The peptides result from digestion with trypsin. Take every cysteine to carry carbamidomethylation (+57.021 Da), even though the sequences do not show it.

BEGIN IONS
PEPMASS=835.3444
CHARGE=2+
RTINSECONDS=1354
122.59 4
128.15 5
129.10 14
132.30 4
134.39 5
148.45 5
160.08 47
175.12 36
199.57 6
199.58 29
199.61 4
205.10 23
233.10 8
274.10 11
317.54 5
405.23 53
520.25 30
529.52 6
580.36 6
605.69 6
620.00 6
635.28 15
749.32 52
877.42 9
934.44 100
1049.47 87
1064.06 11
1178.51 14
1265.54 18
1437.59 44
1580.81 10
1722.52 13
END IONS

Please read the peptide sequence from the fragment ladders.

Since the precursor at m/z 835.3444 has charge 2+, its neutral mass is 1668.674 Da.

y ions: C-terminus first, starting mass water plus a proton (19.018):
y1 175.12: +156.10 = R
y3 405.23: +230.11 = a mass that would fit E + T, or M + V
y4 520.25: +115.02 = D
y5 635.28: +115.03 = D
y6 749.32: +114.04 = N
y7 877.42: +128.10 = K
y8 934.44: +57.02 = G
y9 1049.47: +115.03 = D
y10 1178.51: +129.04 = E
y11 1265.54: +87.03 = S
y13 1437.59: +172.05 = a mass that would fit D + G
Last y ion to MH+: 232.09 = a mass that would fit M + T

That gives [gap 232.09][gap 172.05]SEDGKNDD[gap 230.11]R; these steps do not settle the rest.

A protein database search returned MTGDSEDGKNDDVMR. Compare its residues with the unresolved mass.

Gap 232.09 -> MT (232.088)
Gap 172.05 -> GD (172.048)
Gap 230.11 -> VM (230.109)
Its calculated mass is 1668.672 Da, and the precursor gives 1668.674.

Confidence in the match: confident
Fragment annotation: 175.12 [y1]; 205.10 [a2]; 233.10 [b2]; 274.10 [int TGD]; 405.23 [y3]; 520.25 [y4]; 635.28 [y5]; 749.32 [y6]; 877.42 [y7]; 934.44 [y8]; 1049.47 [y9]; 1178.51 [y10]; 1265.54 [y11]; 1437.59 [y13]